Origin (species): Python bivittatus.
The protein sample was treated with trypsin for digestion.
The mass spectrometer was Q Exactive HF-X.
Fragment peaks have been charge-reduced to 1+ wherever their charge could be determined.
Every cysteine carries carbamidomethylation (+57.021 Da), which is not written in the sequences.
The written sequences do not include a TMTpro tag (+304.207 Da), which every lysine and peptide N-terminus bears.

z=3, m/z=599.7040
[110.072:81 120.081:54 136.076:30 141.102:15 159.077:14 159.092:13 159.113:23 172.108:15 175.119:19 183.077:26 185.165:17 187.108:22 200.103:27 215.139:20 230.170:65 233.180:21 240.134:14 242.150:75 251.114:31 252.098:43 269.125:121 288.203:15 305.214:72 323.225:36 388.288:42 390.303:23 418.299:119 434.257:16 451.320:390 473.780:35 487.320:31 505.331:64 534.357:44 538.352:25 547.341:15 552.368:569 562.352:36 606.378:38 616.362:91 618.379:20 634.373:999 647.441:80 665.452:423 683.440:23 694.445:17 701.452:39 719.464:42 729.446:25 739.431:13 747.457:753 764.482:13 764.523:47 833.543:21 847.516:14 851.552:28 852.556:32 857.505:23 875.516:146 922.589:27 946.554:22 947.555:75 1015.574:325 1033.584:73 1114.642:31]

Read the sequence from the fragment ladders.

The precursor sits at m/z 599.7040 with charge 3+, so the neutral mass is 1796.090 Da.

y ions read from the C-terminal end; the starting point is water plus a proton (19.018):
y1 451.320: +432.302 = K(+304.21)
y2 552.368: +101.048 = T
y3 665.452: +113.084 = L/I
y4 764.523: +99.071 = V
y5 851.552: +87.029 = S
y6 922.589: +71.037 = A
From the final y ion to the full peptide (MH+): 874.51 = a stretch that the mass alone does not identify

The b series goes from the N-terminus, and its starting value is a proton (1.007):
b1 418.299: +417.292 = L/I with the terminal +304.21
b2 505.331: +87.032 = S
b3 634.373: +129.042 = E
b4 747.457: +113.084 = L/I
b5 875.516: +128.059 = Q
b6 946.554: +71.038 = A
b7 1033.584: +87.030 = S

matched_peptide = LSEIQASVLTK; calculated_mass = 1796.090 Da. These steps cannot tell L from I.

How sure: 99%
Marked peaks: 451.32 (y1) | 552.37 (y2) | 665.45 (y3) | 764.52 (y4) | 851.55 (y5) | 922.59 (y6) | 418.30 (b1) | 505.33 (b2) | 634.37 (b3) | 747.46 (b4) | 875.52 (b5) | 946.55 (b6) | 1033.58 (b7) | 534.36 (y2-H2O) | 647.44 (y3-H2O) | 833.54 (y5-H2O) | 487.32 (b2-H2O) | 616.36 (b3-H2O) | 729.45 (b4-H2O) | 857.51 (b5-H2O) | 1015.57 (b7-H2O) | 1114.64 (b8-H2O) | 390.30 (a1) | 606.38 (a3) | 719.46 (a4) | 847.52 (a5) | 159.08 (int. AS) | 159.11 (int. SV-CO) | 172.11 (int. QA-CO) | 187.11 (int. SV) | 200.10 (int. QA) | 215.14 (int. LT) | 242.15 (int. IQ) | 305.21 (tag ion)